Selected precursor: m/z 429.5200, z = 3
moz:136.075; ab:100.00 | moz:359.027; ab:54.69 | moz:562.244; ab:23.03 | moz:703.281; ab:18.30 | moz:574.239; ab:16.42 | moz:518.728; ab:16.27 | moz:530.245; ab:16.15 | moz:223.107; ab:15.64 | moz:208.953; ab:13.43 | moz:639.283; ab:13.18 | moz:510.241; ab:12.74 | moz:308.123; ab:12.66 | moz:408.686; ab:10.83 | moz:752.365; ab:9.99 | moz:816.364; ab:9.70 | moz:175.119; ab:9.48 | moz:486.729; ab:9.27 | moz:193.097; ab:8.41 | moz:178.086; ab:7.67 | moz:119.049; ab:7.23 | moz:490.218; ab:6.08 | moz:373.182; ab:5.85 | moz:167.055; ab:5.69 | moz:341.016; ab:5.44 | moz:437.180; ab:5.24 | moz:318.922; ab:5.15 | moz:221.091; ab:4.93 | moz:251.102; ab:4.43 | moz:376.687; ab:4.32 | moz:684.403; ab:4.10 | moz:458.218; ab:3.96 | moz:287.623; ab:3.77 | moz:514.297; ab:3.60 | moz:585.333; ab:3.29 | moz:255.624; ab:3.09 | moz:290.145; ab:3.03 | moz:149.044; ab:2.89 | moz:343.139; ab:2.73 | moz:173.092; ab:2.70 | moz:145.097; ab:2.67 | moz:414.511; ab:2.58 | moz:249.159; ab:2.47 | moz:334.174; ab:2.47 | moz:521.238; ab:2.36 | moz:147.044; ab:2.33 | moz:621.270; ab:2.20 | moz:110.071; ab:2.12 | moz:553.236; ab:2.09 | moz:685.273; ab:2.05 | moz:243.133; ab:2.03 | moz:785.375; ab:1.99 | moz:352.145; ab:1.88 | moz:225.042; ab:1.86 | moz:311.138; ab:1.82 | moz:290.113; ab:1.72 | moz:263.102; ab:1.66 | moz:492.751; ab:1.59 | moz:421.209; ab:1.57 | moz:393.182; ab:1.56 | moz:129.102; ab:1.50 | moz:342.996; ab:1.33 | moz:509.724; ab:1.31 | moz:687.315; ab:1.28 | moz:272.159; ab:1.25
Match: YSGYLEHM(+15.99)DR - near certain
PTMs: oxidation on M8
Formula: C55H79N15O19S
Calculated monoisotopic mass: 1285.5397 Da
Mass error: -1.2 ppm
Backbone bonds with an ion: 9 of 9
Source protein: Inactive peptidyl-prolyl cis-trans isomerase FKBP6 (FKBP6, O75344)
Protein positions: 61-70
Species: Homo sapiens
Peak labels:
136.075  imm. Y
562.244  y9++
703.281  y5
574.239  y4
518.728  y8++
530.245  y9-CH4SO++
223.107  a2
639.283  y5-CH4SO
510.241  y4-CH4SO
308.123  b3
408.686  y6++
752.365  y6-CH4SO
816.364  y6
175.119  y1
486.729  y8-CH4SO++
193.097  int GY-CO
490.218  y7++
373.182  y3-CH4SO
437.180  y3
221.091  int GY
251.102  b2
376.687  y6-CH4SO++
458.218  y7-CH4SO++
287.623  y4++
255.624  y4-CH4SO++
290.145  y2
343.139  y5-H2O++
334.174  int GYL
110.071  imm. H
553.236  y9-H2O++
685.273  y5-H2O
243.133  int LE
352.145  y5++
290.113  b3-H2O
421.209  int SGYL
509.724  y8-H2O++

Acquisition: Sample from Homo sapiens. The protease used was trypsin. Fragmentation: HCD.